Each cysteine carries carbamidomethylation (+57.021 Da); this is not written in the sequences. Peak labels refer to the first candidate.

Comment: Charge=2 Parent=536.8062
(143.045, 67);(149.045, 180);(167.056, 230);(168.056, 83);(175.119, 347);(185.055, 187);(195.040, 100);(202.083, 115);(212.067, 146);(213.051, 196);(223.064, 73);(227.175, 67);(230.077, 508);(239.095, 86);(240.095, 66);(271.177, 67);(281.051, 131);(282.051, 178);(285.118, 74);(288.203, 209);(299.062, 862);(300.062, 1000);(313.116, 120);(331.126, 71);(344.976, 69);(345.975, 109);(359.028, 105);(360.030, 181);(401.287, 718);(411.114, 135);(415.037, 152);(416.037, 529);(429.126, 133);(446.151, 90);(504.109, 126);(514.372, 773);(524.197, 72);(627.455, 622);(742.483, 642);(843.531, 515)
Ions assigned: y1 +R at 175.119, y2 +I at 288.203, y3 +L at 401.287, y4 +L at 514.372, y5 +L at 627.455, y6 +D at 742.483, b3 +ESN at 331.126, b4 +D at 446.151, y2-NH3 at 271.177, b3-H2O at 313.116, b4-NH3 at 429.126
Interpretation: ESNDLLLIR, secure, 99%
Modified residues: none
Elemental formula: C46H81N13O16
Error: +5.1 ppm
Intensity explained: 37%
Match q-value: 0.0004
Source protein: Baculoviral IAP repeat-containing protein 3 (BIRC3, Q13489)
Protein's organism: Homo sapiens

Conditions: Sample organism: Homo sapiens. The proteins were cleaved with trypsin. Setup: Q Exactive, HCD.